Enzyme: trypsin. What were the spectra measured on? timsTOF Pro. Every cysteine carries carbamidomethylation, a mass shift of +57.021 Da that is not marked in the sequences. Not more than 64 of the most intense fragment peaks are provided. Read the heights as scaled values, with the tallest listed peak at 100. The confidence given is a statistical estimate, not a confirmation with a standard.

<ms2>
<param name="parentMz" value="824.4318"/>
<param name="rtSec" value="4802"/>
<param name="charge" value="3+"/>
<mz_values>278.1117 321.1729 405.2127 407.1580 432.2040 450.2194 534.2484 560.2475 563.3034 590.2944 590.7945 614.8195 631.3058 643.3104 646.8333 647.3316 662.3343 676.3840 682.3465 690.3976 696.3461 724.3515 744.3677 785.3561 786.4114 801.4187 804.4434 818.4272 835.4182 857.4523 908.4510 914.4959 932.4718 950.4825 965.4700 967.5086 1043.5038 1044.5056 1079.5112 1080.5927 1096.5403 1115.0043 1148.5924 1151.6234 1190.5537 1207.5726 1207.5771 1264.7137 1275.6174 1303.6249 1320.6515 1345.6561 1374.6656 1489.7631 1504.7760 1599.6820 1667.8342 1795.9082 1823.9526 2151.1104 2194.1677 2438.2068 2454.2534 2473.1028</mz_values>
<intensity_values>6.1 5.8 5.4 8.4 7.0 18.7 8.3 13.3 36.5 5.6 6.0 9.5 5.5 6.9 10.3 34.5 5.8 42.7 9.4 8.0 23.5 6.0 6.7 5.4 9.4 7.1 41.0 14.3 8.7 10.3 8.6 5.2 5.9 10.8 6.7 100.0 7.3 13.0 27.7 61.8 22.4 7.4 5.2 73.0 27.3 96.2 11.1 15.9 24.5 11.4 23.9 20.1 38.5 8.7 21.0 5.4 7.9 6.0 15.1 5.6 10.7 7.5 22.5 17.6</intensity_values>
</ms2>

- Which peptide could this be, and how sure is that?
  {"YNEKLPYGNQLALYQILESSK": "almost certain, 99%"}

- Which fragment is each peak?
  y8 = 967.5086, b10 = 1207.5726, y10 = 1151.6234, y9 = 1080.5927, y6 = 676.3840, y7 = 804.4434, b12-NH3 = 1374.6656, y5 = 563.3034, b9 = 1079.5112, b10-NH3 = 1190.5537, b11 = 1320.6515, b12^2+ = 696.3461, b13 = 1504.7760, y4 = 450.2194, y11 = 1264.7137, y16 = 1823.9526, p-H2O^3+ = 818.4272, int. PYGNQ = 560.2475, b11-NH3 = 1303.6249, y8-NH3 = 950.4825, y19 = 2194.1677, b7 = 908.4510, b3 = 407.1580, b14 = 1667.8342, y4-H2O = 432.2040, b8 = 965.4700, b2 = 278.1117, b15 = 1795.9082, y3 = 321.1729, b18 = 2151.1104, b5-NH3 = 631.3058, int. LYQ = 405.2127

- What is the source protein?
  Kininogen-1-like (LOC115192470, A0A673WLY3, Salmo trutta), residues 51 to 71.